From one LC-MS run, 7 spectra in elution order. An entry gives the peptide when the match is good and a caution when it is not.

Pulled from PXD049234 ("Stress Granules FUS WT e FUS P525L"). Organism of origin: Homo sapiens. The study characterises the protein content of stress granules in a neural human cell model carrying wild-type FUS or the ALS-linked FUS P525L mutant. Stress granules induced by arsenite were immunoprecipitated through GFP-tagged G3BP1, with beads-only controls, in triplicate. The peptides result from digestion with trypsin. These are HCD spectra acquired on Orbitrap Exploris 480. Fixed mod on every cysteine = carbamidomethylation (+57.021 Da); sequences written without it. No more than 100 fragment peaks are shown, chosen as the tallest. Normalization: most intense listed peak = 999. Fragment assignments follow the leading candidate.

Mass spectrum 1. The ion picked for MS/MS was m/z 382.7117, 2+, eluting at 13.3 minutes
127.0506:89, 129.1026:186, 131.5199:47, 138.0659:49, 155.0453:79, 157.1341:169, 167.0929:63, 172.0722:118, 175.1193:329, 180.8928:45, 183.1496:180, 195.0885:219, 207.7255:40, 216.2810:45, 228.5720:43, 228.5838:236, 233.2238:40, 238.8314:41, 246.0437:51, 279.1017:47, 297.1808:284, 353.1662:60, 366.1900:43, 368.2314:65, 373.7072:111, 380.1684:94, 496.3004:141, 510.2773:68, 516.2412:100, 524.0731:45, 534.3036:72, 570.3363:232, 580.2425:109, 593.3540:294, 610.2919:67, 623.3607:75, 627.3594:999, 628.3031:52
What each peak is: 155.0453 is b2-NH3, 172.0722 is b2, 175.1193 is y1, 297.1808 is y5++, 366.1900 is y3-NH3, 373.7072 is prec-H2O++, 496.3004 is y4, 593.3540 is y5
Peptide: GNPIHAR (likely)

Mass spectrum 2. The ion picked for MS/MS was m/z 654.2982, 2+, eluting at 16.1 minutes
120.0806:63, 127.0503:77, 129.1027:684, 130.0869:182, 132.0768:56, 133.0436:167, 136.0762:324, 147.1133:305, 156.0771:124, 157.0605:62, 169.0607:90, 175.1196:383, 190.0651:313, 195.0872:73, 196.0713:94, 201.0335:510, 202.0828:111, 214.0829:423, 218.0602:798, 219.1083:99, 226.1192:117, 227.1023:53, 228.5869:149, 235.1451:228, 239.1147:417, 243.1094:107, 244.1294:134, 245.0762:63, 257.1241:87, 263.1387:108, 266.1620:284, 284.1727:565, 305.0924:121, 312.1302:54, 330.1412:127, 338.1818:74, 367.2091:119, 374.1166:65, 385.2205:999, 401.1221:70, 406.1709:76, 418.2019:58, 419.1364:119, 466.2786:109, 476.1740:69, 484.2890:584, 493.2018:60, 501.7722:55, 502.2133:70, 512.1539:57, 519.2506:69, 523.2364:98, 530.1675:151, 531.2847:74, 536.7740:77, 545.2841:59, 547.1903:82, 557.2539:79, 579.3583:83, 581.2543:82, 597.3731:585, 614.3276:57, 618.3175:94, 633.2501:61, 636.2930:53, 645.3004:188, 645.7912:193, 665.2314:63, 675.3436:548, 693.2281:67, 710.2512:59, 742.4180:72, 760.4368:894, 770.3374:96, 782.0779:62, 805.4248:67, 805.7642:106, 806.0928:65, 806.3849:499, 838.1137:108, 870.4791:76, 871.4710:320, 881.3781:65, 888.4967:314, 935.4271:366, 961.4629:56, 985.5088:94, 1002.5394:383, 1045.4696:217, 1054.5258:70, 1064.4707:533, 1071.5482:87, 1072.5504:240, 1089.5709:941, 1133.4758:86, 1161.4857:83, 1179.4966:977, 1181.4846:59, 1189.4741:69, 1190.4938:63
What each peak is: 175.1196 is y1, 226.1192 is b2-H2O, 227.1023 is b2-NH3, 244.1294 is b2, 374.1166 is int DEE, 418.2019 is y3, 502.2133 is b4, 531.2847 is y4, 581.2543 is y10-H2O++, 618.3175 is y5, 633.2501 is b5, 645.3004 is prec-H2O++, 645.7912 is prec-NH3++, 675.3436 is y6, 806.3849 is y7, 935.4271 is y8, 1064.4707 is y9, 1133.4758 is b10, 1161.4857 is y10-H2O, 1179.4966 is y10
Peptide: KDEEMGSLQDR (confident)

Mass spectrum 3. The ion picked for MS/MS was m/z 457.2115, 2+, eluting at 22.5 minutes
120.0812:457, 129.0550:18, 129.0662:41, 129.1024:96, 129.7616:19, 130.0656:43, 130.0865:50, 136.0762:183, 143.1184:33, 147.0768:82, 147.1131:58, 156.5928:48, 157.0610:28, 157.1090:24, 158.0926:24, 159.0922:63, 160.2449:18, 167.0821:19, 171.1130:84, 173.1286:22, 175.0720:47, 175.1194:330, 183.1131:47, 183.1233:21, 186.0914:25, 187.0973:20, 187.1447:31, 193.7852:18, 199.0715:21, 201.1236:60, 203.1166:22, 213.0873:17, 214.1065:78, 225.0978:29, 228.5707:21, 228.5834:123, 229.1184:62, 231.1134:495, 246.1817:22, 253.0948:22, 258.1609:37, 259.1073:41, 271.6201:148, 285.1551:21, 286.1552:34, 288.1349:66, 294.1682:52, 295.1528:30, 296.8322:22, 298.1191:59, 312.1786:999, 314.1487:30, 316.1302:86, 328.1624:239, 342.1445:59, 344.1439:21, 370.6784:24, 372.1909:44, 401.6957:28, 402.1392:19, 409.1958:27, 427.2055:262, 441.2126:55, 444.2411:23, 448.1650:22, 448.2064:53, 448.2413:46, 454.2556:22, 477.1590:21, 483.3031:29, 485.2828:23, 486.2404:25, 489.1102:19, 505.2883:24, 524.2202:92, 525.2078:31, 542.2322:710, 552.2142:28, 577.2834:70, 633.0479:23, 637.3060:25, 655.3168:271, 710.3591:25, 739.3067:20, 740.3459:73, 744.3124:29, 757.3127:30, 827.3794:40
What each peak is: 120.0812 is imm(F), 157.1090 is y1-H2O, 158.0926 is y1-NH3, 175.1194 is y1, 201.1236 is int LD-CO, 225.0978 is int DH-CO, 229.1184 is int LD, 231.1134 is a2, 253.0948 is int DH, 259.1073 is b2, 271.6201 is y4++, 294.1682 is y2-H2O, 295.1528 is y2-NH3, 312.1786 is y2, 328.1624 is y5++, 344.1439 is int LDD, 372.1909 is b3, 401.6957 is y6++, 409.1958 is y3-H2O, 427.2055 is y3, 448.2064 is prec-H2O++, 524.2202 is y4-H2O, 525.2078 is y4-NH3, 542.2322 is y4, 637.3060 is y5-H2O, 655.3168 is y5, 739.3067 is b6
Peptide: [Gln->pyro-Glu]-QFLDDHR (confident)

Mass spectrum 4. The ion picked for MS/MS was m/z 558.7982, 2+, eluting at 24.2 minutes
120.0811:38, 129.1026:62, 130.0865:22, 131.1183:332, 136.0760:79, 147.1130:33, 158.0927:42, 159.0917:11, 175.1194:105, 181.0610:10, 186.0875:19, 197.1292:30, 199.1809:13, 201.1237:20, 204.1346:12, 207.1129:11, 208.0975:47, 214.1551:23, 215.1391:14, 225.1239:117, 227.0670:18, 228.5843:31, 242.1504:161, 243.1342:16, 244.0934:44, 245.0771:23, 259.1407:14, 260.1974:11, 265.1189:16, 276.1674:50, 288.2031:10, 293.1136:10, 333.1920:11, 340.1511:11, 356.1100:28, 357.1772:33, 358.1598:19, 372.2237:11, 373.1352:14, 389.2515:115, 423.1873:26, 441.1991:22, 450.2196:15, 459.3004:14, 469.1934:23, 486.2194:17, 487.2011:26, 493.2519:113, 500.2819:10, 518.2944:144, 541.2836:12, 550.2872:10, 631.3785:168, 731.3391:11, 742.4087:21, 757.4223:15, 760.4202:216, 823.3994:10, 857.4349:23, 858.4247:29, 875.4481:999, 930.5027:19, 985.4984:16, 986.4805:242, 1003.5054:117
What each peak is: 158.0927 is y1-NH3, 175.1194 is y1, 197.1292 is int LT-H2O, 214.1551 is a2, 215.1391 is int LT, 225.1239 is b2-NH3, 227.0670 is int DE-H2O, 242.1504 is b2, 243.1342 is int EL, 244.0934 is int QD, 245.0771 is int DE, 259.1407 is y2-NH3, 276.1674 is y2, 340.1511 is b3-NH3, 357.1772 is b3, 358.1598 is int DEL, 372.2237 is y3-NH3, 373.1352 is int QDE, 389.2515 is y3, 469.1934 is b4-NH3, 486.2194 is b4, 487.2011 is int DELE, 493.2519 is y8-H2O++, 500.2819 is y4-H2O, 518.2944 is y4, 550.2872 is prec-NH3++, 631.3785 is y5, 742.4087 is y6-H2O, 760.4202 is y6, 857.4349 is y7-H2O, 858.4247 is y7-NH3, 875.4481 is y7, 985.4984 is y8-H2O, 986.4805 is y8-NH3, 1003.5054 is y8
Peptide: LQDELELTR (confident)

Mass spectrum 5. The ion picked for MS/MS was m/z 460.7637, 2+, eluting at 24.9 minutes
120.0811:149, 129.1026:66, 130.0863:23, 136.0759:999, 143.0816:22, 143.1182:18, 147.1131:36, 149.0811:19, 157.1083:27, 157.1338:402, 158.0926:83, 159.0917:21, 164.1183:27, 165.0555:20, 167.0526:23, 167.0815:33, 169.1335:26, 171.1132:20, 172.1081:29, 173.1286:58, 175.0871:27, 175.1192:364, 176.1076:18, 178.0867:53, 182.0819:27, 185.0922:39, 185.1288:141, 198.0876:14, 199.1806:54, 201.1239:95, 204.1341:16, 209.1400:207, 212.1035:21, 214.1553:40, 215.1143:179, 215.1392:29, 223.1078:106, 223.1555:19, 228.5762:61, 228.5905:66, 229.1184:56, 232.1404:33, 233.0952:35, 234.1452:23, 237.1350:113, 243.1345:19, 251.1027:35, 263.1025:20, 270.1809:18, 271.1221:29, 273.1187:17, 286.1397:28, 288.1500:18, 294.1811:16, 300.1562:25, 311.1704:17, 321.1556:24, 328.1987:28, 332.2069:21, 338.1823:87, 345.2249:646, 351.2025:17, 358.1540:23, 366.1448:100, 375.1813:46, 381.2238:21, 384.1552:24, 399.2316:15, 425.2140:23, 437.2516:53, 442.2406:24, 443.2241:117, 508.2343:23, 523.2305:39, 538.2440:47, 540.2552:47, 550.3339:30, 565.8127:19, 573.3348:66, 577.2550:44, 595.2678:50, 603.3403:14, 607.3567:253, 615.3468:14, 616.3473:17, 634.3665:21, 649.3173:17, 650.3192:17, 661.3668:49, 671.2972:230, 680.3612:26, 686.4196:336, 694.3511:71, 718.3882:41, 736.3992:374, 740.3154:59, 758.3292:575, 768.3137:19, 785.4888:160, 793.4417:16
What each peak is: 136.0759 is imm(Y), 157.1083 is y1-H2O, 157.1338 is a2, 158.0926 is y1-NH3, 175.1192 is y1, 185.1288 is b2, 270.1809 is int GLV, 300.1562 is int LEG, 321.1556 is y2-NH3, 338.1823 is y2, 437.2516 is y3, 550.3339 is y4, 607.3567 is y5, 718.3882 is y6-H2O, 736.3992 is y6
Peptide: ALEGLVYR (confident)

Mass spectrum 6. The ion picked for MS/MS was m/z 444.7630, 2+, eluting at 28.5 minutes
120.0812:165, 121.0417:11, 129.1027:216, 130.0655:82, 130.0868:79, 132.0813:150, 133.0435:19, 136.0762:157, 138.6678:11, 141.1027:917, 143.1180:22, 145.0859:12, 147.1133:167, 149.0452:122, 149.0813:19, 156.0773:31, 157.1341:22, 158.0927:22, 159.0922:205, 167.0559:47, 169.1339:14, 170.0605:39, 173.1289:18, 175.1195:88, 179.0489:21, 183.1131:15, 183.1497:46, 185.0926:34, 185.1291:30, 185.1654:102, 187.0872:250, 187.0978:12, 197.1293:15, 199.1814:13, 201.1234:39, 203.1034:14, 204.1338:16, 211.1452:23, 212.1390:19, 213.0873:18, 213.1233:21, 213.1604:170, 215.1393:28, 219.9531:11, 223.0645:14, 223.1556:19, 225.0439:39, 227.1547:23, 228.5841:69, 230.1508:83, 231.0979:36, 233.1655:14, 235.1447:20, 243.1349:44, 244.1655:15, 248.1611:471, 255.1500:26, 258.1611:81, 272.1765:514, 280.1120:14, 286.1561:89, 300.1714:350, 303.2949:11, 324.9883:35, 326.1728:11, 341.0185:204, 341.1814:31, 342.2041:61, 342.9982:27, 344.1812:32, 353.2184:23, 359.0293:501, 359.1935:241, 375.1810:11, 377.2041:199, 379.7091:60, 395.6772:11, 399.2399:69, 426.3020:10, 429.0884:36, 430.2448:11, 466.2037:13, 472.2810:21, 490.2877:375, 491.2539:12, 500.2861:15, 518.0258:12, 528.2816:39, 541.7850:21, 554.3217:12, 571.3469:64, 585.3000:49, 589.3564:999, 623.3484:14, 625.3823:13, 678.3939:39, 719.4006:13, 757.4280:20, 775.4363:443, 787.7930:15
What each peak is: 129.1027 is y1-H2O, 130.0868 is y1-NH3, 147.1133 is y1, 159.0922 is imm(W), 185.1654 is int VL-CO, 203.1034 is int ET-CO, 213.0873 is int ET-H2O, 213.1604 is int VL, 215.1393 is int LE-CO, 230.1508 is y2-H2O, 231.0979 is int ET, 243.1349 is int LE, 248.1611 is y2, 258.1611 is int WV-CO, 272.1765 is a2, 286.1561 is int WV, 300.1714 is b2, 326.1728 is int LET-H2O, 342.2041 is int VLE, 344.1812 is int LET, 359.1935 is y3-H2O, 377.2041 is y3, 379.7091 is y6-NH3++, 399.2399 is b3, 472.2810 is y4-H2O, 490.2877 is y4, 528.2816 is int WVLE, 571.3469 is y5-H2O, 589.3564 is y5, 757.4280 is y6-H2O, 775.4363 is y6
Peptide: LWVLETK (confident)

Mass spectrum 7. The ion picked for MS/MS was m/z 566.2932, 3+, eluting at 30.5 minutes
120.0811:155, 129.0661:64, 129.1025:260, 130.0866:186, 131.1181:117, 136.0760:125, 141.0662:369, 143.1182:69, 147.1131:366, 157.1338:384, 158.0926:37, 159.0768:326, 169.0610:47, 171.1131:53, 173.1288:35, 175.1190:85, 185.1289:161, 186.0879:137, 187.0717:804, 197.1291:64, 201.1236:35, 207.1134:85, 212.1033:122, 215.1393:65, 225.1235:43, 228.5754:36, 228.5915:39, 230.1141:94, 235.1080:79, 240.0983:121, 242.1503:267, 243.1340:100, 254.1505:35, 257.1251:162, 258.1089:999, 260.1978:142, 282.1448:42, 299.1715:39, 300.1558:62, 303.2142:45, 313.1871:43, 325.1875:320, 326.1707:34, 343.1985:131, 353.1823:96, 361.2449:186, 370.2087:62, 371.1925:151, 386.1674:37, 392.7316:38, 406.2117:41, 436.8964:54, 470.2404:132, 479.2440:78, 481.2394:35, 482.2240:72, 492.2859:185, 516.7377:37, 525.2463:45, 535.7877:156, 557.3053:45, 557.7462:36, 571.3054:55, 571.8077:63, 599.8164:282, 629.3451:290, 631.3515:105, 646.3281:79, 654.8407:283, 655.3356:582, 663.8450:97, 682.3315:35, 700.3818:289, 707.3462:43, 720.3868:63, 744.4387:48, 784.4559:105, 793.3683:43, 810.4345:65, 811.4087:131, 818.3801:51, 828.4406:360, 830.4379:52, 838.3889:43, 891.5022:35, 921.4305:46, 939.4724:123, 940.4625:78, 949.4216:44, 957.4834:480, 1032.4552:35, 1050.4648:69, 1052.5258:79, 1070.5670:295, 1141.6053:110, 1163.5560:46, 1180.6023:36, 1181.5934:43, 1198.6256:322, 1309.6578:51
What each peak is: 129.0661 is int GA, 129.1025 is y1-H2O, 130.0866 is y1-NH3, 147.1131 is y1, 157.1338 is int AL-CO, 158.0926 is int QG-CO, 159.0768 is a2, 169.0610 is b2-H2O, 185.1289 is int AL, 186.0879 is int QG, 187.0717 is b2, 197.1291 is int TL-H2O, 215.1393 is int TL, 225.1235 is int LE-H2O, 230.1141 is a3, 240.0983 is b3-H2O, 242.1503 is int LQ, 243.1340 is int LE, 257.1251 is int QGA, 258.1089 is b3, 260.1978 is y2, 299.1715 is int LQG, 300.1558 is int DAL, 313.1871 is int ALQ, 343.1985 is a4, 353.1823 is b4-H2O, 361.2449 is y3, 370.2087 is int ALQG, 371.1925 is b4, 406.2117 is y7-NH3++, 470.2404 is y8-H2O++, 479.2440 is y8++, 481.2394 is b5-H2O, 482.2240 is b5-NH3, 492.2859 is y4, 535.7877 is y9++, 571.3054 is y10++, 571.8077 is y10++ 13C, 599.8164 is y11++, 629.3451 is y5, 654.8407 is y12-H2O++, 655.3356 is y12-NH3++, 663.8450 is y12++, 700.3818 is y6, 720.3868 is y13++, 810.4345 is y7-H2O, 811.4087 is y7-NH3, 828.4406 is y7, 939.4724 is y8-H2O, 940.4625 is y8-NH3, 957.4834 is y8, 1070.5670 is y9, 1141.6053 is y10, 1181.5934 is y11-NH3, 1198.6256 is y11, 1309.6578 is y12-NH3
Peptide: ADALQGALEQAHMTLK (confident)